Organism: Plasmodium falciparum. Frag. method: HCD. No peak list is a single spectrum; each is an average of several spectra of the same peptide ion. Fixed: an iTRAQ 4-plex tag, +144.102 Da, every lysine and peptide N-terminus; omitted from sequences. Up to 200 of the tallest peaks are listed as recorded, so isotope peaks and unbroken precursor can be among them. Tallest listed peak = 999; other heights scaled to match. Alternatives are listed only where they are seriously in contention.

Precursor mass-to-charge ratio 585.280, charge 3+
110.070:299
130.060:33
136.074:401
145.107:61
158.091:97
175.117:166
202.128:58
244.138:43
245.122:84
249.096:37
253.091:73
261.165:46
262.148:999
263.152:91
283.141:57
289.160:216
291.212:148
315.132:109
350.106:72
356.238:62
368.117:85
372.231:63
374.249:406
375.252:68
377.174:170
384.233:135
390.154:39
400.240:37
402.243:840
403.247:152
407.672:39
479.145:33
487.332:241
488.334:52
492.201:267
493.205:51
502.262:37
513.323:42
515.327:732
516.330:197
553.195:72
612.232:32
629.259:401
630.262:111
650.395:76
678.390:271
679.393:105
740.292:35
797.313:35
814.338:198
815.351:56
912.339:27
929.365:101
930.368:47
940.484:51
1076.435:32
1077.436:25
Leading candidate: GSLIYFDGQHDDSR (high, 99%)
Mods: only the fixed ones
Formula: C73[13C]3H112N21[15N]O26
Intensity explained: 91%
Interpreted peaks:
110.07 H immonium
136.07 Y immonium
145.11 whole tag
158.09 y1-NH3
175.12 y1
202.13 b1
244.14 y2-H2O
245.12 y2-NH3
253.09 int. HD
261.17 a2
262.15 y2
263.15 y2+i
289.16 b2
315.13 y5²⁺
368.12 int. HDD
374.25 a3
375.25 a3+i
377.17 y3
384.23 b3-H2O
402.24 b3
403.25 b3+i
407.67 y7²⁺
487.33 a4
488.33 a4+i
492.20 y4
493.21 y4+i
515.33 b4
516.33 b4+i
612.23 y5-NH3
629.26 y5
630.26 y5+i
650.40 a5
678.39 b5
679.39 b5+i
740.29 y6-NH3
797.31 y7-NH3
814.34 y7
815.35 y7+i
912.34 y8-NH3
929.37 y8
930.37 y8+i
940.48 b7
1076.44 y9
1077.44 y9+i